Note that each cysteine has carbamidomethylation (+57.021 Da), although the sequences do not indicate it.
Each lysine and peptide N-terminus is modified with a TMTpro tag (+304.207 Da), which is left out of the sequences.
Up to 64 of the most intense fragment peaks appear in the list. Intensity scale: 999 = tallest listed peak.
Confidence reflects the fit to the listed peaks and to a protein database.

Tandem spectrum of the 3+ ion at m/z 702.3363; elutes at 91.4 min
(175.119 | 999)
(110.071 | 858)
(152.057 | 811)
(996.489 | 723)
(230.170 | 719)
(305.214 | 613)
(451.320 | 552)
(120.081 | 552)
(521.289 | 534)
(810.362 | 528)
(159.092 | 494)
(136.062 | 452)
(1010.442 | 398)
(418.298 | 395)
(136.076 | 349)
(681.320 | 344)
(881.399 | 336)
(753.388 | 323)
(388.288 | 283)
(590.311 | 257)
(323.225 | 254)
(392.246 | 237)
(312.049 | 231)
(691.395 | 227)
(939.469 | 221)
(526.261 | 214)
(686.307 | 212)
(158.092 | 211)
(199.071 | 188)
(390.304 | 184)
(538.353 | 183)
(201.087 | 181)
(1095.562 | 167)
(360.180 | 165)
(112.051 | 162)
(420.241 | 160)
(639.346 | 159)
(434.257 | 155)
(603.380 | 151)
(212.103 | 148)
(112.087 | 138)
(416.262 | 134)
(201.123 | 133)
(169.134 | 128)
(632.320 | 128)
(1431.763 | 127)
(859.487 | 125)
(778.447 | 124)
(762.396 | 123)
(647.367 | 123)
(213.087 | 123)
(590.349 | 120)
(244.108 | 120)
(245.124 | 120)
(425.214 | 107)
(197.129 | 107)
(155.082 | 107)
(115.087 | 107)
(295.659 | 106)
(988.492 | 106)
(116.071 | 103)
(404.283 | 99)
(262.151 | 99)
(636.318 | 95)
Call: SECEAEVGWNLTYSR - 99%
Modified residues: only the fixed ones; Molecular formula: C84[13C]7H138N22[15N]2O31S; Intensity explained: 43%; Bond coverage: 14 of 14; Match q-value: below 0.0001; Protein match: START domain-containing protein 10 (STARD10, Q9Y365); Location: 35-49; Species: Homo sapiens; Stretches of unproven order: none
Fragment ions:
m/z 175.12: y1
m/z 262.15: y2
m/z 425.21: y3
m/z 526.26: y4
m/z 639.35: y5
m/z 753.39: y6
m/z 939.47: y7
m/z 996.49: y8
m/z 1095.56: y9
m/z 392.25: b1
m/z 521.29: b2
m/z 681.32: b3
m/z 810.36: b4
m/z 881.40: b5
m/z 1010.44: b6
m/z 158.09: y1-NH3
m/z 245.12: y2-NH3
m/z 112.09: imm. R-NH3
m/z 136.08: imm. Y
m/z 159.09: imm. W
m/z 305.21: whole tag

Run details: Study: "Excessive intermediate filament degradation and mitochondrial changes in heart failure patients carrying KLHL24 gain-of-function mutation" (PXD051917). Sample source (organism): Homo sapiens. Digestion was done with trypsin. Which instrument and fragmentation? Orbitrap Exploris 480 and HCD.